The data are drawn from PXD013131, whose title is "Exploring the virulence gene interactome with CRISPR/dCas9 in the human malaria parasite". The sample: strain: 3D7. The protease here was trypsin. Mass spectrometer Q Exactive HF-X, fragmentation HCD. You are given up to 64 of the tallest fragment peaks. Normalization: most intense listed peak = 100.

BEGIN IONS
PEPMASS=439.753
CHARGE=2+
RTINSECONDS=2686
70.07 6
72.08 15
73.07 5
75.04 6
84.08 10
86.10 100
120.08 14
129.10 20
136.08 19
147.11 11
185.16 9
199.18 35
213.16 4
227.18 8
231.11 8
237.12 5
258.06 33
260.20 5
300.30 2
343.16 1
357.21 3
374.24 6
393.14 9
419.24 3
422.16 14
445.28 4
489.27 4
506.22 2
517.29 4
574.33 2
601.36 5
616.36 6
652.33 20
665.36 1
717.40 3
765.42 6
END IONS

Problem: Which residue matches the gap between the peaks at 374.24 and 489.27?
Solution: The gap amounts to 115.03; the matching residue is aspartate (D) at residue mass 115.03.

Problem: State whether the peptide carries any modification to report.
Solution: None to report.

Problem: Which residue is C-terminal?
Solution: Lysine, symbol K.

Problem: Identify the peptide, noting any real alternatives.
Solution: LLYDNLK [fairly high, 90%] or IIYDNLK [very low, 5%]

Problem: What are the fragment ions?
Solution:
mz,ion
84.08,Imm-K-NH3
86.10,Imm-L/I
129.10,y1-H2O
136.08,Imm-Y
147.11,y1
199.18,a2
227.18,b2
260.20,y2
343.16,int(DNL)
357.21,y3-NH3
374.24,y3
393.14,int(YDN)
489.27,y4
506.22,int(LYDN)
652.33,y5
765.42,y6

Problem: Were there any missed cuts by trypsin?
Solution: No.

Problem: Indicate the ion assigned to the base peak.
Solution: The ion at m/z 86.10 is Imm-L/I, corresponding to the immonium ion of leucine or isoleucine.

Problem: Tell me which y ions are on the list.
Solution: y1, y2, y3, y4, y5 and y6.